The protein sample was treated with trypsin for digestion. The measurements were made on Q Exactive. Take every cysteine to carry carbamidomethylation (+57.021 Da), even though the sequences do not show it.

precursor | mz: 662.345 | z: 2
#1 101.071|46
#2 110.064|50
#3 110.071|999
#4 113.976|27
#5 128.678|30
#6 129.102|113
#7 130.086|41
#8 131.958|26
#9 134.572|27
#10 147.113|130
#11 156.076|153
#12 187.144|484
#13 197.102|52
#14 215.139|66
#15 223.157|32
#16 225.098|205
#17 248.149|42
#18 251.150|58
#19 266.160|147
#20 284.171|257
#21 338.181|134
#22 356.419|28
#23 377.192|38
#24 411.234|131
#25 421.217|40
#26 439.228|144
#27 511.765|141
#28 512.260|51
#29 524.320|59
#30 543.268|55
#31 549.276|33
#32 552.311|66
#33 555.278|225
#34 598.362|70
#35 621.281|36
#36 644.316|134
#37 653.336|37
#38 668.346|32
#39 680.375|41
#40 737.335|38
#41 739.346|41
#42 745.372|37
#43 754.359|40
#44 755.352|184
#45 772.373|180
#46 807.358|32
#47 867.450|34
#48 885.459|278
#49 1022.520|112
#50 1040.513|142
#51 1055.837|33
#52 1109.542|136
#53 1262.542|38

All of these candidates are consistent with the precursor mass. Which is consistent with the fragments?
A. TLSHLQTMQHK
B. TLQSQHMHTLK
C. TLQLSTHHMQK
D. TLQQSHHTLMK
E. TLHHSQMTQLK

It is A, TLSHLQTMQHK. How many b and y ions match? 15 for A, 4 for B, 5 for C, 4 for D and 4 for E.

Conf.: 99%
Annotated peaks: imm Q (101.071) | imm H (110.071) | y1-H2O (129.102) | y1-NH3 (130.086) | y1 (147.113) | a2 (187.144) | int SH-CO (197.102) | b2 (215.139) | int HL-CO (223.157) | int SH (225.098) | int HL (251.150) | y2-H2O (266.160) | y2 (284.171) | int LSH (338.181) | a4 (411.234) | b4-H2O (421.217) | b4 (439.228) | y8 2+ (511.765) | a5 (524.320) | y4 (543.268) | b5 (552.311) | y9 2+ (555.278) | y5 (644.316) | prec-H2O 2+ (653.336) | b6 (680.375) | y6-H2O (754.359) | y6-NH3 (755.352) | y6 (772.373) | y7-H2O (867.450) | y7 (885.459) | y8 (1022.520) | b9 (1040.513) | y9 (1109.542)